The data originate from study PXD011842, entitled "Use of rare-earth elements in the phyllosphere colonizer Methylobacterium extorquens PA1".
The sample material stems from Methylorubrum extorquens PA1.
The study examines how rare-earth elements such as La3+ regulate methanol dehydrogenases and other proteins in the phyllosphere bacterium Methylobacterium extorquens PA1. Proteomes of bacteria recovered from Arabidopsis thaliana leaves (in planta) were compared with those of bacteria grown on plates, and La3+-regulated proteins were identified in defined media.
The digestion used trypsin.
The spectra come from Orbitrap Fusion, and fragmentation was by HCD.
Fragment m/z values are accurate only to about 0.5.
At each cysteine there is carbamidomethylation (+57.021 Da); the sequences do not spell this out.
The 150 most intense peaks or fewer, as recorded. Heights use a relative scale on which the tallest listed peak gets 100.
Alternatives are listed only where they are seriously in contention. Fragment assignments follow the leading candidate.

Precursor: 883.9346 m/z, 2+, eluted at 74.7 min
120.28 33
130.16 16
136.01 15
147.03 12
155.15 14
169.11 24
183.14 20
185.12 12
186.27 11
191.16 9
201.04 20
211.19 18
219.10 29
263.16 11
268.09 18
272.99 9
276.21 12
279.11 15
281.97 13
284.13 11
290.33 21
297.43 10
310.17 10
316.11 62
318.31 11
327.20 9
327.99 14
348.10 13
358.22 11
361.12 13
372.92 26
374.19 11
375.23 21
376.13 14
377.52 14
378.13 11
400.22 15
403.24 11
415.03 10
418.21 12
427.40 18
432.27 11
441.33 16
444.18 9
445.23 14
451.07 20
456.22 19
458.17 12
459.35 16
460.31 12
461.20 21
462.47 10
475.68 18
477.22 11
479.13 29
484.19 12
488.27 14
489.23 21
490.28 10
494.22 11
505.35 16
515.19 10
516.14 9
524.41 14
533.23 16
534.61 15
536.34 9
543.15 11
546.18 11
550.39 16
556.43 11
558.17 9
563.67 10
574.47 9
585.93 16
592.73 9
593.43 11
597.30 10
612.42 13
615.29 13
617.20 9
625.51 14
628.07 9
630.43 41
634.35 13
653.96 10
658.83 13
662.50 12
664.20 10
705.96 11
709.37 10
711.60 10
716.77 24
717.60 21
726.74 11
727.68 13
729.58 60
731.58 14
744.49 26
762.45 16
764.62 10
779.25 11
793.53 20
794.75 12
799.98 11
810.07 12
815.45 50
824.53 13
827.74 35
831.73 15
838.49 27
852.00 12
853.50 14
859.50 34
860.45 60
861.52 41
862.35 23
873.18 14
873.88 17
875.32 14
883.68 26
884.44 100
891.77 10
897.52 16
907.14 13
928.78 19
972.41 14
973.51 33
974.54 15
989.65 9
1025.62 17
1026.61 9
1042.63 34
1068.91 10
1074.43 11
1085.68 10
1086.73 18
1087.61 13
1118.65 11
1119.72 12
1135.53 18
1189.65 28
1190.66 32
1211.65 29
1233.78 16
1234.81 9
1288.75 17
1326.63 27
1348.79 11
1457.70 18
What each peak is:
- 147.03: y1
- 361.12: y3
- 418.21: y4
- 533.23: y5
- 630.43: y6
- 744.49: y7
- 815.45: y8
- 1042.63: y10
- 1189.65: y11
- 1288.75: y12
- 201.04: b2
- 316.11: b3
- 479.13: b4
- 183.14: b2-H2O
- 461.20: b4-H2O
- 120.28: Imm-F
- 136.01: Imm-Y
First choice: AEDYVFNLANPDGTIK
Certainty: 99%
Elemental formula: C79H119N19O27; Calculated mass: 1765.8523 Da; Precursor mass error: +1.3 ppm; Bond coverage: 12 of 15; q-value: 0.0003; Precursor neutral mass: 1765.855 Da